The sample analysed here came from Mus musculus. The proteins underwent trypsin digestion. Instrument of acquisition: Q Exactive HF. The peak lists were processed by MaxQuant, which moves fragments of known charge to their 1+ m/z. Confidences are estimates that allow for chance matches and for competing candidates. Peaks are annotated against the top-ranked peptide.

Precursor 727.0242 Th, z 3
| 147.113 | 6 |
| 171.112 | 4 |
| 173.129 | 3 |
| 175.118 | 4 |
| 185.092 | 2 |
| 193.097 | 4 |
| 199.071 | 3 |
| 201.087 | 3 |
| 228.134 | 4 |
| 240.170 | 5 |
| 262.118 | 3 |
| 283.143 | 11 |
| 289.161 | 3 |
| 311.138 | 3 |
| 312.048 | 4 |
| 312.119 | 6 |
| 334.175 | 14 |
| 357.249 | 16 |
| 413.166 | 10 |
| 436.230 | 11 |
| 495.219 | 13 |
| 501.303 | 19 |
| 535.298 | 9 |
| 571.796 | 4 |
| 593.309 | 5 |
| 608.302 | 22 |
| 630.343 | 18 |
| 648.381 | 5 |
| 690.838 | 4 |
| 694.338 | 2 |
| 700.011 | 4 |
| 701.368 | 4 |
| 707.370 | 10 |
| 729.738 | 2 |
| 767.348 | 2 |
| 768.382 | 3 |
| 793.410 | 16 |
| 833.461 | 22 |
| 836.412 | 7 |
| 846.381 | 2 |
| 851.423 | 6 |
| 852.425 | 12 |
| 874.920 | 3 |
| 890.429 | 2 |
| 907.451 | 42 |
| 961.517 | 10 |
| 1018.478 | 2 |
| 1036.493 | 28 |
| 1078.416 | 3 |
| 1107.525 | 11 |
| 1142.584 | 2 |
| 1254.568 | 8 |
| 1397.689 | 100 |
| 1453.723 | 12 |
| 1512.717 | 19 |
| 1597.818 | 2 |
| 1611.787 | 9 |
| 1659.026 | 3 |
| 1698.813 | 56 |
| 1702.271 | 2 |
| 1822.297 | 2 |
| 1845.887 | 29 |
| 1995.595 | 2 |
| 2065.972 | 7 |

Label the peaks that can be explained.
175.12 y1 | 289.16 y2 | 436.23 y3 | 535.30 y4 | 648.38 y5 | 833.46 y7 | 961.52 y8 | 593.31 y10^2 | 1397.69 y12 | 1512.72 y13 | 1611.79 y14 | 1698.81 y15 | 1845.89 y16 | 2065.97 y18 | 171.11 b2 | 334.18 b3 | 690.84 y12-NH3^2 | 262.12 internal FN | 283.14 internal YF-CO | 311.14 internal YF

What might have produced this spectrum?
LGYFSVDPDSHQGQIVFNR
Assignment confidence: firm

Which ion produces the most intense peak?
You are looking at y12 at m/z 1397.689, which corresponds to the last 12 residues (PDSHQGQIVFNR), charge 1+.

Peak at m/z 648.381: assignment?
m/z 648.381 is labelled y5, which refers to the last 5 residues (IVFNR), charge 1+.

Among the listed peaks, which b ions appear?
b2 and b3.

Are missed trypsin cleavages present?
Missed cleavages: none.